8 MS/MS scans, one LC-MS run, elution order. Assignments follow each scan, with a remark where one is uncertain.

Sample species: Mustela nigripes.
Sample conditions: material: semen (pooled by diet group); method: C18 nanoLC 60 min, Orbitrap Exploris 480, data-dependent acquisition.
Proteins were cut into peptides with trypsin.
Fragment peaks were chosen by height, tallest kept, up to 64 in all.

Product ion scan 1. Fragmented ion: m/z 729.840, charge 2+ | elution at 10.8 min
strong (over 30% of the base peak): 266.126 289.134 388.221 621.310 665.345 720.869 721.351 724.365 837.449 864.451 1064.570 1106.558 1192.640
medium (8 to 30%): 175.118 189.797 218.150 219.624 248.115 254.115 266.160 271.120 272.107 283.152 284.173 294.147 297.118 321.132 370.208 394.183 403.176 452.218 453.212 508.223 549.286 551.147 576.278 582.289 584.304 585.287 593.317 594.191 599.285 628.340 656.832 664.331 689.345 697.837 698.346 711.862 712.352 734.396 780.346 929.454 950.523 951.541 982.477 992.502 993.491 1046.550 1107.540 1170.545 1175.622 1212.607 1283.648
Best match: C(cam)KNQSLEFSAM(ox)K
Match probability: 90%
Monoisotopic mass: 1457.6643 Da
Protein match: A-kinase anchor protein 4 (AKAP4, A0A8U0MUB6)
Identified fragments: 271.12 b2-H2O, 272.11 b2-NH3, 289.13 b2, 294.15 y2, 388.22 y4-CH4SO, 403.18 b3, 452.22 y4, 599.29 y5, 664.33 y6-CH4SO, 697.84 p-CH4SO 2+, 864.45 y8-CH4SO, 992.50 y9-CH4SO, 1170.55 y10

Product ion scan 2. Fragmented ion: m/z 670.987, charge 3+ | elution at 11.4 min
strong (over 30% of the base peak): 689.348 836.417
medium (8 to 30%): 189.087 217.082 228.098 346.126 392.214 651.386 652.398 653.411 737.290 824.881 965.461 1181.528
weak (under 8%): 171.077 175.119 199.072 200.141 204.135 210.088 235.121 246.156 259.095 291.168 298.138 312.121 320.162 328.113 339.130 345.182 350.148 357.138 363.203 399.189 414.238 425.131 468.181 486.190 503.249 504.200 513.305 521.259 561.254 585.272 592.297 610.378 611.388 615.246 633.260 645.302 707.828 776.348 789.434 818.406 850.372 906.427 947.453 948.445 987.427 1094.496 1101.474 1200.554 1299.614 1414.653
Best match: AKYPHDVVNHLSC(cam)DEAR
Match probability: 90%
Monoisotopic mass: 2009.9378 Da
Identified fragments: 175.12 y1, 200.14 b2, 246.16 y2, 363.20 b3, 707.83 y12 2+, 737.29 y6, 776.35 y13 2+, 824.88 y14 2+, 850.37 y7, 987.43 y8, 1101.47 y9, 1200.55 y10, 1299.61 y11, 1414.65 y12
Looks chimeric with: GTSEEFPAETSGK (2+, m/z 670.31): 204.14 y2, 291.17 y3, 392.21 y4, 521.26 y5, 592.30 y6, 689.35 y7, 836.42 y8, 965.46 y9, 1094.50 y10, 1181.53 y11

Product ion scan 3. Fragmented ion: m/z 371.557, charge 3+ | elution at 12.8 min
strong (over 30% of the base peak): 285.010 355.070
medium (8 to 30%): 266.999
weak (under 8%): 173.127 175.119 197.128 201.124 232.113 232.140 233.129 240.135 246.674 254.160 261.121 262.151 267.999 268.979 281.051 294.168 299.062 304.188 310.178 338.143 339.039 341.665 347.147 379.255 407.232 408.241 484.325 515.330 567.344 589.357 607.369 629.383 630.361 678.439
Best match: RHLISVPYK
Match probability: 90%
Monoisotopic mass: 1111.6502 Da
Identified fragments: 294.17 b2, 304.19 b5 2+, 310.18 y2, 379.26 a3, 407.23 y3, 589.36 b5-H2O, 607.37 b5

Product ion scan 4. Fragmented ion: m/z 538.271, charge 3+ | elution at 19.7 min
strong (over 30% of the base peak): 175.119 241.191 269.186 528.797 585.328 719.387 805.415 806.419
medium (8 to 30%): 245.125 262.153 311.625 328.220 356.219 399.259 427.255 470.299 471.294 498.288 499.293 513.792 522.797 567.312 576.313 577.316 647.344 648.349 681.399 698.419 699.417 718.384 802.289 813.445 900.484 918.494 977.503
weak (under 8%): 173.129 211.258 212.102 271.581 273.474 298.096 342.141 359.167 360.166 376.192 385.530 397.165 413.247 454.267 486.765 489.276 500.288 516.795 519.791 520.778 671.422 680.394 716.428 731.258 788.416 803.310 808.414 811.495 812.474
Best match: C(cam)HVSC(cam)SALLNPNLK
Match probability: 90%
Monoisotopic mass: 1611.7861 Da
Protein match: Lysozyme-like protein 4 isoform X1 (LYZL4, A0A8U0SWC1)
Identified fragments: 298.10 b2, 397.17 b3, 454.27 y4-NH3, 471.29 y4, 585.33 y5, 681.40 y6-NH3, 698.42 y6, 718.38 y13-NH3 2+, 731.26 b6, 802.29 b7, 811.50 y7

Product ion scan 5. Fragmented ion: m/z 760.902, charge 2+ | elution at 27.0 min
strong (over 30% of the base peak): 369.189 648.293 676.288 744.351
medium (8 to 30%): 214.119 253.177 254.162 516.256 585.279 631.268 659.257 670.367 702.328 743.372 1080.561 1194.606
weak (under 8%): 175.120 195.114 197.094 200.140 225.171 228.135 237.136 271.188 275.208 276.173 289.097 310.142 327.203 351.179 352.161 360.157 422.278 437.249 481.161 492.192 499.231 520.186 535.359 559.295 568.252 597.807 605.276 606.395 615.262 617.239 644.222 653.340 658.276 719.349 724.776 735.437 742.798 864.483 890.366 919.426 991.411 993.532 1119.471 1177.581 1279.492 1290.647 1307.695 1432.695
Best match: VNLNSEEEALFKK
Match probability: 90%
Monoisotopic mass: 1519.7882 Da
Identified fragments: 197.09 b2-NH3, 214.12 b2, 275.21 y2, 327.20 b3, 422.28 y3, 535.36 y4, 597.81 y10 2+, 606.40 y5, 735.44 y6, 864.48 y7, 993.53 y8, 1080.56 y9, 1177.58 y10-NH3, 1194.61 y10, 1290.65 y11-NH3, 1307.70 y11

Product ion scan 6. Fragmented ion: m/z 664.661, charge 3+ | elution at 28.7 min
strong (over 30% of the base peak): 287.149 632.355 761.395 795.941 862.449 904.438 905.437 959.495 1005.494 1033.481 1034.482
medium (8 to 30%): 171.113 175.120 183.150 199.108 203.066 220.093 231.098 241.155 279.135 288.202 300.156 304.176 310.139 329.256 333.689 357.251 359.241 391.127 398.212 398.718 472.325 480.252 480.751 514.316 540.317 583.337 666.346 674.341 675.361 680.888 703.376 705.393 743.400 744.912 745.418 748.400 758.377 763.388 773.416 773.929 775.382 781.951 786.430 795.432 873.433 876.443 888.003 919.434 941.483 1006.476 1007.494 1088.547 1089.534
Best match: FRPLC(cam)TEEPTEC(cam)IALR
Match probability: 99%
Monoisotopic mass: 1990.9605 Da
Identified fragments: 171.11 internal-PT-CO, 175.12 y1, 199.11 internal-PT, 231.10 internal-TE, 287.15 b2-NH3, 288.20 y2, 304.18 b2, 359.24 y3, 391.13 internal-C(cam)TE, 472.33 y4, 480.25 y8 2+, 514.32 b4, 632.36 y5, 674.34 b5, 743.40 y6-H2O, 758.38 b6-NH3, 761.40 y6, 775.38 b6, 862.45 y7, 876.44 a7, 904.44 b7, 941.48 y8-H2O, 959.50 y8, 1033.48 b8, 1088.55 y9

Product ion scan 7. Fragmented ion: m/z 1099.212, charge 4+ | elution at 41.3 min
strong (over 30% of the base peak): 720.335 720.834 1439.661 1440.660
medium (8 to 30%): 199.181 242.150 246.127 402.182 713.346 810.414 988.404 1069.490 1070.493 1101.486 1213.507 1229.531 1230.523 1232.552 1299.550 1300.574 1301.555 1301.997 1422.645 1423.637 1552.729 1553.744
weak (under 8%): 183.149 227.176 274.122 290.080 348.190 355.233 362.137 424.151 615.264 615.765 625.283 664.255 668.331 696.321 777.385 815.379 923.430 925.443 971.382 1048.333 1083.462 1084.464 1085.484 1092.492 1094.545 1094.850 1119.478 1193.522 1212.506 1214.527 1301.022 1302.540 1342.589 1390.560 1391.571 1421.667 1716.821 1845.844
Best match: ILQDNEC(cam)DIEC(cam)LQYSEMC(cam)TM(ox)EYIPLC(cam)GSDGKNYSNK
Match probability: 45%
Other contenders: ILQDNEC(cam)DIEC(cam)LQYSEM(ox)C(cam)TMEYIPLC(cam)GSDGKNYSNK (45%)
Identified fragments for the first candidate: 199.18 a2, 227.18 b2, 242.15 internal-LQ, 246.13 internal-C(cam)L-CO, 274.12 internal-C(cam)L, 290.08 internal-EC(cam), 348.19 y3, 355.23 b3, 402.18 internal-C(cam)LQ, 615.26 y11 2+, 615.77 y11 2+ M+1, 625.28 y5, 696.32 b6-NH3, 713.35 b6, 720.34 y13 2+, 720.83 y13 2+ M+1, 810.41 y7, 925.44 y8, 971.38 b8-NH3, 988.40 b8, 1069.49 y10, 1070.49 y10 M+1, 1083.46 b9-H2O, 1084.46 b9-NH3, 1101.49 b9, 1212.51 b10-H2O, 1213.51 b10-NH3, 1229.53 y11, 1230.52 b10, 1342.59 y12, 1390.56 b11, 1391.57 b11 M+1, 1421.67 y13-H2O, 1422.65 y13-NH3, 1423.64 y13-NH3 M+1, 1439.66 y13, 1440.66 y13 M+1, 1552.73 y14, 1553.74 y14 M+1

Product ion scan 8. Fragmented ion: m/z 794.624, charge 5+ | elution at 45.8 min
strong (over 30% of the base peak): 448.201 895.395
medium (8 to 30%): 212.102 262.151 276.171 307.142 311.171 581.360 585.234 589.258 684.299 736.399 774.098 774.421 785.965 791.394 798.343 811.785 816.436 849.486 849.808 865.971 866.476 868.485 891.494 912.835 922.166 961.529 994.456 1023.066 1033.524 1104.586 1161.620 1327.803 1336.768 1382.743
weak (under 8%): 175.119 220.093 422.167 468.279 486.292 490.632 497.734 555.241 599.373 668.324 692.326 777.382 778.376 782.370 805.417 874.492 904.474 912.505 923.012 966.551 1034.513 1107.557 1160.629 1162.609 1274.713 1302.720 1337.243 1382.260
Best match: FKESAEVIEKPPIYVLPEHILLGC(cam)VIVPNVYDC(cam)K
Match probability: 99%
Monoisotopic mass: 3968.0832 Da
Protein match: WAP domain-containing protein (M3Z1Q0)
Identified fragments: 212.10 internal-PN, 276.17 b2, 307.14 y2, 311.17 internal-VPN, 422.17 y3, 448.20 y7 2+, 468.28 internal-IEKP, 497.73 y8 2+, 585.23 y4, 589.26 internal-PNVYD, 684.30 y5, 692.33 b6, 736.40 b19 3+, 774.10 b20 3+, 791.39 b7, 798.34 y6, 811.79 b21 3+, 816.44 b14 2+, 849.49 b22 3+, 865.97 b15 2+, 866.48 b15 2+ M+1, 868.49 b23 3+, 895.40 y7, 904.47 b8, 994.46 y8, 1033.52 b9, 1107.56 y9, 1160.63 b20 2+, 1161.62 b10, 1382.26 b24 2+